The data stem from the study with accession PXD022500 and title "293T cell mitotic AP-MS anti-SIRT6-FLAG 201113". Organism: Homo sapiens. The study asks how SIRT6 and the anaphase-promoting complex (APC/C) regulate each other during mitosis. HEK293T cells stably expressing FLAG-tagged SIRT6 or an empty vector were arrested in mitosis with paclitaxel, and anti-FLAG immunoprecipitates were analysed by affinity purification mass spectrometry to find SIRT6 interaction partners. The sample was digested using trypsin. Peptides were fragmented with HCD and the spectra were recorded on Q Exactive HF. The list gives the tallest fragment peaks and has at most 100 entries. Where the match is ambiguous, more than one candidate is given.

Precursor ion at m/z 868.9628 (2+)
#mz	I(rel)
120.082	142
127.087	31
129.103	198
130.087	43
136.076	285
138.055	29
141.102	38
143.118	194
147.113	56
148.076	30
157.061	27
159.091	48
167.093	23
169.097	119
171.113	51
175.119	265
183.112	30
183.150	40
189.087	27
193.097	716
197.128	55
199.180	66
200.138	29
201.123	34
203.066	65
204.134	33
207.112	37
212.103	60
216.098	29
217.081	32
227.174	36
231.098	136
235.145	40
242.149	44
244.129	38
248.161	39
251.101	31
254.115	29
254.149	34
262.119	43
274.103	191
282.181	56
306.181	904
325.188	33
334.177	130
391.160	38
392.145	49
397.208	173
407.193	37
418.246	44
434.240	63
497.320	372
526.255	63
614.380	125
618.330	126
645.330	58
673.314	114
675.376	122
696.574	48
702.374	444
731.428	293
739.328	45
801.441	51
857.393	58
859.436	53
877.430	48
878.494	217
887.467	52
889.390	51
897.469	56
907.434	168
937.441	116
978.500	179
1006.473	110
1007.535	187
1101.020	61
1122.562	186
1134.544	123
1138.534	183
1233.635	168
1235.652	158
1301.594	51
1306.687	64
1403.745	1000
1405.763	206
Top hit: (+57.02)-YLPALDEFPHPPKR
Estimated confidence: 0.65
Observed mass: 1735.911 Da
Annotated peaks:
| m/z | ion |
|---|---|
| 175.119 | y1 +R |
| 497.320 | y4 +PPK |
| 731.428 | y6 +PH |
| 878.494 | y7 +F |
| 1007.535 | y8 +E |
| 1122.562 | y9 +D |
| 1235.652 | y10 +L |
| 618.330 | y10++ |
| 1306.687 | y11 +A |
| 1403.745 | y12 +P |
| 702.374 | y12++ |
| 334.177 | b2 +(+57.02)-YL |
| 1006.473 | b8 |
| 645.330 | y11-NH3++ |
| 193.097 | a1 |
| 306.181 | a2 |
| 141.102 | int(PA-CO) |
| 169.097 | int(PA) |
| 282.181 | int(LPA) |
| 392.145 | int(DEF) |
| 397.208 | int(PALD) |
| 673.314 | int(PALDEF) |
| 120.082 | imm F |
| 136.076 | imm Y |